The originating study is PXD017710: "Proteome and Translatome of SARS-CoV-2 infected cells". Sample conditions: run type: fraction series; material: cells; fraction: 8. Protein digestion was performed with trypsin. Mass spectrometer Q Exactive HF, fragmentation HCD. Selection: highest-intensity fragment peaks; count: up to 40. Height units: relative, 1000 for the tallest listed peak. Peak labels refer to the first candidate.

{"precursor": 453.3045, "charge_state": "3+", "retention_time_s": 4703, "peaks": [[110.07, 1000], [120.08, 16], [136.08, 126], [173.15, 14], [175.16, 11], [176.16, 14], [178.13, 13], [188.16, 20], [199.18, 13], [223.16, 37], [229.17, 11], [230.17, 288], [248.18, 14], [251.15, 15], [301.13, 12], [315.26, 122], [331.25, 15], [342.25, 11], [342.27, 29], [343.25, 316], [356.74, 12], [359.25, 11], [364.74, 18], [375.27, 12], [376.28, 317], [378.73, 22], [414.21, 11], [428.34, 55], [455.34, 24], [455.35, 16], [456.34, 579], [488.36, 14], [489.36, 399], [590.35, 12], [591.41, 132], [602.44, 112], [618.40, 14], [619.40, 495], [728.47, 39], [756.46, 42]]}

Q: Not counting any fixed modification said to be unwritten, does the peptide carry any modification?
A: Yes (a TMT 6/10/11-plex tag on the N-terminus and a TMT 6/10/11-plex tag on K7).

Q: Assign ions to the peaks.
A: y(1) (376.28), y(2) (489.36), y(3) (602.44), b(1) (343.25), b(2) (456.34), b(3) (619.40), b(4) (756.46), b(4)++ (378.73), y(1)-NH3 (359.25), a(1) (315.26), a(2) (428.34), a(3) (591.41), a(4) (728.47), internal HI-CO (223.16), internal HI (251.15), internal YH (301.13), internal LYH (414.21), imm. H (110.07), imm. Y (136.08), cleaved tag (230.17)

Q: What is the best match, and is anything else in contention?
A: [TMT6plex]-ILYHIIK[TMT6plex] [near certain, 99%]

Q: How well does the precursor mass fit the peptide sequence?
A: The calculated value is m/z 453.3039, and the resulting error is +1.3 ppm.

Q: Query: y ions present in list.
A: y1, y2 and y3.

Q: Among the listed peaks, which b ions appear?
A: b1, b2, b3 and b4.

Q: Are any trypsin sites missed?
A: None were missed.